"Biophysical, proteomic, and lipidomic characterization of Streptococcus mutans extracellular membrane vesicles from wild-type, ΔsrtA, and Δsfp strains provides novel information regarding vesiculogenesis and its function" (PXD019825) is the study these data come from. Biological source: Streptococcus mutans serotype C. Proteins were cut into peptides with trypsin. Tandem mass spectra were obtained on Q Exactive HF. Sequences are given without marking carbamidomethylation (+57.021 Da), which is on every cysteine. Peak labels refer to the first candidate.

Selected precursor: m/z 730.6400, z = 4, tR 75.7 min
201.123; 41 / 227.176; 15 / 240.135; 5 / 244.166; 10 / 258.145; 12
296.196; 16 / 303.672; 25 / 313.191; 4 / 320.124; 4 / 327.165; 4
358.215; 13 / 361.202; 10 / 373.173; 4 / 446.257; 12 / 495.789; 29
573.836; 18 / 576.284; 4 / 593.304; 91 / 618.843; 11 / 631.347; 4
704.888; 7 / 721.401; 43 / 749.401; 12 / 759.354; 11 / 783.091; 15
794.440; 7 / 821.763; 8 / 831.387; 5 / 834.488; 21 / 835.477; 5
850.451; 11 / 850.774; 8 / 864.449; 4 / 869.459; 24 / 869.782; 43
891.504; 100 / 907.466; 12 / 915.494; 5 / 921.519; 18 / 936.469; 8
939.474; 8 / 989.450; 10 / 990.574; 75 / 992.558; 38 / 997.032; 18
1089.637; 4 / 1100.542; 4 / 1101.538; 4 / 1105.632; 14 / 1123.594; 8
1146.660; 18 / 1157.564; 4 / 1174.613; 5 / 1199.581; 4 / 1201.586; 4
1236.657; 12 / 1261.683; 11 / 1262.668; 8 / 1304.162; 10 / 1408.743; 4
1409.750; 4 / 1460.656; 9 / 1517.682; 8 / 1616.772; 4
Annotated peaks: y5 at 593.304, y6 +K at 721.401, y6^2 at 361.202, y7 +I at 834.488, y8 +G at 891.504, y8^2 at 446.257, y9 +V at 990.574, y9^2 at 495.789, y10 +V at 1089.637, y11 +G at 1146.660, y11^2 at 573.836, y12 +N(deam) at 1261.683, y12^2 at 631.347, y13 +F at 1408.743, y13^2 at 704.888, y22^2 at 1123.594, y22^3 at 749.401, y23^3 +T at 783.091, y25^3 +SD at 850.451, y26^3 +G at 869.459, b2 +LS at 201.123, y5-17 at 576.284, b3-18 at 296.196, internal PAA at 240.135, internal SLG at 258.145, internal FN(deam)G at 320.124, internal LGSD at 373.173, y13 13C at 1409.750
Top hit: LSLGSDTGGSIRQPAAFN(deam)GVVGIKPTYGR, 99%
PTMs: deamidation on N18
Calculated monoisotopic mass: 2918.5250 Da
Precursor error: +2.0 ppm
Explained intensity: 62%
Observed mass: 2918.531 Da
Order taken from the database: L1-S2, S5-D6, G8-A16, P25-R29